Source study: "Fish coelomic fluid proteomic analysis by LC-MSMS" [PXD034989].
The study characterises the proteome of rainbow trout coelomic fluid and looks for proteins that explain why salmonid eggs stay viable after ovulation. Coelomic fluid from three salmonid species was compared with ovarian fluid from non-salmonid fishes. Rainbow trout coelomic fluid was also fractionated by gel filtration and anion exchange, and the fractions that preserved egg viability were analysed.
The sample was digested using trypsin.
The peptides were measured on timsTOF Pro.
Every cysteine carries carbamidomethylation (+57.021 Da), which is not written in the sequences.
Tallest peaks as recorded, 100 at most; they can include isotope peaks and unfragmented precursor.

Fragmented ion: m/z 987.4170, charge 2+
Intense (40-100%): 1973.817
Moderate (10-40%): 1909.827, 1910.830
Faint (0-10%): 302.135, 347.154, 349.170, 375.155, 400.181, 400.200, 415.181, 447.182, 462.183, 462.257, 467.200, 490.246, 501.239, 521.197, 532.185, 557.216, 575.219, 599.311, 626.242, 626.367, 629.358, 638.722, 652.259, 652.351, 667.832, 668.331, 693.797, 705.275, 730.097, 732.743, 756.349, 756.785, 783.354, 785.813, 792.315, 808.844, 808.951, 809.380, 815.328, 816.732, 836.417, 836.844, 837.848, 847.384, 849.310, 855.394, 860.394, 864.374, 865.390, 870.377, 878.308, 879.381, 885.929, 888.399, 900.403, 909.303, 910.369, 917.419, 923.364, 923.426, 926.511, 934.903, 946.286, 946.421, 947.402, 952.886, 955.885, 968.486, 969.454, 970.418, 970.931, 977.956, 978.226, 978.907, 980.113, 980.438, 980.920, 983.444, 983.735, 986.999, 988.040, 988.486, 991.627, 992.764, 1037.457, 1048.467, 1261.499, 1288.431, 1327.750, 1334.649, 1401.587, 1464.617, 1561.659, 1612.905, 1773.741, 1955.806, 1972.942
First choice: AETGSESFTM(ox)GM(ox)NHLSDK
Confidence: 90%
PTMs: oxidation on M10 and oxidation on M12
Elemental formula: C79H124N22O33S2
Monoisotopic mass: 1972.8143 Da
Precursor error: +2.6 ppm
Matched intensity: 56%
Bond coverage: 8 of 17
Protein match: Cystein proteinase inhibitor protein salarin (salarin, Q70SU8)
Residues: 235-252
Order not fixed by the main ion series: A1-E2, G4-T9, M12-N13, S16-K18
Annotated peaks: b3 at 302.135, y3 at 349.170, y4 at 462.257, b6-H2O at 557.216, y5 at 599.311, b14(2+) at 756.785, y15(2+) at 836.844, y7 at 860.394, y8-NH3 at 900.403, b9 at 910.369, y8 at 917.419, prec-NH3(2+) at 978.907, b15-CH4SO at 1561.659, y16 at 1773.741, prec at 1973.817